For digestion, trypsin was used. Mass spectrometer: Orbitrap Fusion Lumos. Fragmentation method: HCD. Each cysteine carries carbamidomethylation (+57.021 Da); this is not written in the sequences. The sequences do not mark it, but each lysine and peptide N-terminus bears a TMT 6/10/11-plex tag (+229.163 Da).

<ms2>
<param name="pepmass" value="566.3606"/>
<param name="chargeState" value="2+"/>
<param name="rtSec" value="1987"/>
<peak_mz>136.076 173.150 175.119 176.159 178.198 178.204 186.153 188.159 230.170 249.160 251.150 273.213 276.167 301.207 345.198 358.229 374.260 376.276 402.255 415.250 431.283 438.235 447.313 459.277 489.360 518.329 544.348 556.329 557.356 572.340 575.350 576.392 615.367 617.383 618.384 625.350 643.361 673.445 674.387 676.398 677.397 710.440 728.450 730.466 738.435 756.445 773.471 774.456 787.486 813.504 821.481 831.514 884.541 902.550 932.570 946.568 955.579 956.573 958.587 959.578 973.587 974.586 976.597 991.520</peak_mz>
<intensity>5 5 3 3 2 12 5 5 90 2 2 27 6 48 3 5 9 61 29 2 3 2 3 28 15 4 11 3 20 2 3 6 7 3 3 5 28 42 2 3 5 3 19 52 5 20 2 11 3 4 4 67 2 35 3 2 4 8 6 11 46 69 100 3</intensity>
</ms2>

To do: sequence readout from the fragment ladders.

From precursor m/z 566.3606 and charge 2+, the neutral mass comes to 1130.707 Da.

y ions, from the C-terminus, starting at water plus a proton (19.018):
y1 376.276: +357.258 = K(+229.16)
y2 489.360: +113.084 = L/I
y3 576.392: +87.032 = S
y4 673.445: +97.053 = P
y5 730.466: +57.021 = G
y6 831.514: +101.048 = T
MH+ - last y ion: 300.20 = A with the terminal +229.16

The b-ion series, read from the N-terminus, with a start of 1.007 (one proton):
b1 301.207: +300.200 = A with the terminal +229.16
b2 402.255: +101.048 = T
b3 459.277: +57.022 = G
b4 556.329: +97.052 = P
b5 643.361: +87.032 = S
b6 756.445: +113.084 = L/I
Step from the final b ion to the whole peptide (MH+ - H2O): 357.26 = K(+229.16)

The sequence assigned to this spectrum is ATGPSIK, and its computed mass is 1130.707 Da. The ladders do not distinguish L from I.

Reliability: 99%
Marked peaks: [(230.170, "tag ion"), (273.213, "a1"), (301.207, "b1"), (374.260, "a2"), (376.276, "y1"), (402.255, "b2"), (431.283, "a3"), (459.277, "b3"), (489.360, "y2"), (556.329, "b4"), (557.356, "precursor-H2O²⁺"), (576.392, "y3"), (615.367, "a5"), (625.350, "b5-H2O"), (643.361, "b5"), (673.445, "y4"), (728.450, "a6"), (730.466, "y5"), (738.435, "b6-H2O"), (756.445, "b6"), (813.504, "y6-H2O"), (831.514, "y6")]